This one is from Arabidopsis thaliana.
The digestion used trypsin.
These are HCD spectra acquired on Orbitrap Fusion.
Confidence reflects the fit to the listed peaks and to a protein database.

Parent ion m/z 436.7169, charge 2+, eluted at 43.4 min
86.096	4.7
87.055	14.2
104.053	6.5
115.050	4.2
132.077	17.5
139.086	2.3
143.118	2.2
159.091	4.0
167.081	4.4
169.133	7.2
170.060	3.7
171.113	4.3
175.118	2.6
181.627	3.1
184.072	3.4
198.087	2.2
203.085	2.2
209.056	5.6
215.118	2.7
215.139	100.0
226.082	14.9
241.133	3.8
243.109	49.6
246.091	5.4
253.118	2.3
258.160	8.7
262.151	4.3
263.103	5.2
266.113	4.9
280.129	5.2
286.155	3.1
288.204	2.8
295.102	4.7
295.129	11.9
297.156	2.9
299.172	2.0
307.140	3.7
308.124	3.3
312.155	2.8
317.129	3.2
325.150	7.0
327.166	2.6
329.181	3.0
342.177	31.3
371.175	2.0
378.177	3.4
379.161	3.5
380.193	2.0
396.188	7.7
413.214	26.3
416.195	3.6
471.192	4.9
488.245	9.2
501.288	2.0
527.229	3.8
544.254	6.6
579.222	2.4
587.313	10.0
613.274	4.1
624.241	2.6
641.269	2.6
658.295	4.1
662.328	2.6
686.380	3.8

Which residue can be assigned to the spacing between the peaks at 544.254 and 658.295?
The interval measures 114.041 and matches asparagine (N), residue mass 114.043.

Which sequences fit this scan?
NQVAMNPV, 0.98

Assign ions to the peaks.
87.055 (a(1)), 104.053 (imm M), 143.118 (internal VA-CO), 171.113 (internal VA), 203.085 (internal AM), 215.139 (y(2)), 226.082 (b(2)-NH3), 243.109 (b(2)), 246.091 (internal MN), 299.172 (internal QVA), 312.155 (y(3)-NH3), 317.129 (internal AMN), 325.150 (b(3)-NH3), 329.181 (y(3)), 342.177 (b(3)), 396.188 (b(4)-NH3), 413.214 (b(4)), 416.195 (internal VAMN), 527.229 (b(5)-NH3), 544.254 (b(5)), 641.269 (b(6)-NH3), 658.295 (b(6))

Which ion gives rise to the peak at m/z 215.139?
The peak at m/z 215.139 is the ion y(2), which here means the last 2 residues (PV), charge 1+.

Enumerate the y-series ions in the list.
y2 and y3.

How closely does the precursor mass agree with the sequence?
Computed m/z 436.7184, giving -3.4 ppm error.

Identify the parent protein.
Heat shock 70 kDa protein 18 (HSP70-18, Q9C7X7), residues 60 to 67 (other genes whose proteins hold it: 6).